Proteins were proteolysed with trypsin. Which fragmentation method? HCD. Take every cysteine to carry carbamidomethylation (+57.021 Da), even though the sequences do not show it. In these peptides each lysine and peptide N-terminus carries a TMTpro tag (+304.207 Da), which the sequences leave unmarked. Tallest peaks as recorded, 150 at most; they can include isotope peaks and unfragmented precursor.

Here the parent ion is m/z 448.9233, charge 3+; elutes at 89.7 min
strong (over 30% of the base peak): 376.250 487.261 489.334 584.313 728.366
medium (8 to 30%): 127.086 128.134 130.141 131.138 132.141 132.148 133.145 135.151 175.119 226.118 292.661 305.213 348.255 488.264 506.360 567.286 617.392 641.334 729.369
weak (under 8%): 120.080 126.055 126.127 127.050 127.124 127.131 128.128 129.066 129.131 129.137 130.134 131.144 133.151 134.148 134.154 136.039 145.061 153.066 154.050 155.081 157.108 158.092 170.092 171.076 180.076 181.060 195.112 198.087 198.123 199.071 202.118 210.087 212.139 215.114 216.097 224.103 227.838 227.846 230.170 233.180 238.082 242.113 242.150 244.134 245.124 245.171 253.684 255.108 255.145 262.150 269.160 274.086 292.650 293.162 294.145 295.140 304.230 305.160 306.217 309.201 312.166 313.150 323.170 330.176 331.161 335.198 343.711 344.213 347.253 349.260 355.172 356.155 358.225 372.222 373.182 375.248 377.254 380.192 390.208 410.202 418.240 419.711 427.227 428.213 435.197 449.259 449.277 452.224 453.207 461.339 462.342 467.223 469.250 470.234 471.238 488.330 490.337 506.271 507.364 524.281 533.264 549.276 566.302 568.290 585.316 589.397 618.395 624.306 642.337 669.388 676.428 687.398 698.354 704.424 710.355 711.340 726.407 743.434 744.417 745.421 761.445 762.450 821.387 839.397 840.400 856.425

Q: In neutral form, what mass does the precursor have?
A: 1343.748 Da, found by subtracting 1.00728 from the m/z and multiplying the difference by 3.

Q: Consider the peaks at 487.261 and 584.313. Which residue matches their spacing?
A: The residue matching the gap of 97.052 is proline (P), residue mass 97.053.

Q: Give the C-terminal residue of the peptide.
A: Arginine, written R.

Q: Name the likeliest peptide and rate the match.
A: ALQSGPPQSR, 99%

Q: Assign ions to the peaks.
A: reporter ion (126.127), internal-SG-H2O (127.050), internal-GP-CO (127.086), reporter ion (127.124), reporter ion (127.131), reporter ion (128.128), reporter ion (128.134), reporter ion (129.131), reporter ion (129.137), reporter ion (130.134), reporter ion (130.141), reporter ion (131.138), reporter ion (131.144), reporter ion (132.141), reporter ion (132.148), reporter ion (133.145), reporter ion (133.151), reporter ion (134.148), reporter ion (134.154), reporter ion (135.151), internal-SG (145.061), internal-GP (155.081), y1-H2O (157.108), y1-NH3 (158.092), y1 (175.119), internal-PP (195.112), internal-QS-H2O (198.087), internal-PQ-CO (198.123), internal-QS (216.097), internal-SGP-H2O (224.103), internal-PQ (226.118), internal-SGP (242.113), internal-LQ (242.150), y4^2+ (244.134), y2-NH3 (245.124), y2 (262.150), y5^2+ (292.661), y5^2+ M+1 (293.162), internal-PQS-H2O (295.140), cleaved tag (305.213), cleaved tag M+1 (306.217), y6-H2O^2+ (312.166), internal-PQS (313.150), internal-PPQ (323.170), a1 (348.255), a1 M+1 (349.260), y3-NH3 (373.182), b1 (376.250), b1 M+1 (377.254), internal-GPPQ (380.192), y3 (390.208), internal-PPQS (410.202), y8-H2O^2+ (419.711), a2 (461.339), a2 M+1 (462.342), y4-H2O (469.250), y4-NH3 (470.234), y4-NH3 M+1 (471.238), y4 (487.261), y4 M+1 (488.264), b2 (489.334), b2 M+1 (490.337), y5-H2O (566.302), y5-NH3 (567.286), y5-NH3 M+1 (568.290), y5 (584.313), y5 M+1 (585.316), a3 (589.397), b3 (617.392), b3 M+1 (618.395), y6-NH3 (624.306), y6 (641.334), y6 M+1 (642.337), a4 (676.428), b4-NH3 (687.398), b4 (704.424), y7-H2O (710.355), y7-NH3 (711.340), y7 (728.366), y7 M+1 (729.369), b5-H2O (743.434), b5-NH3 (744.417), b5-NH3 M+1 (745.421), b5 (761.445), b5 M+1 (762.450), y8-NH3 (839.397), y8-NH3 M+1 (840.400), y8 (856.425)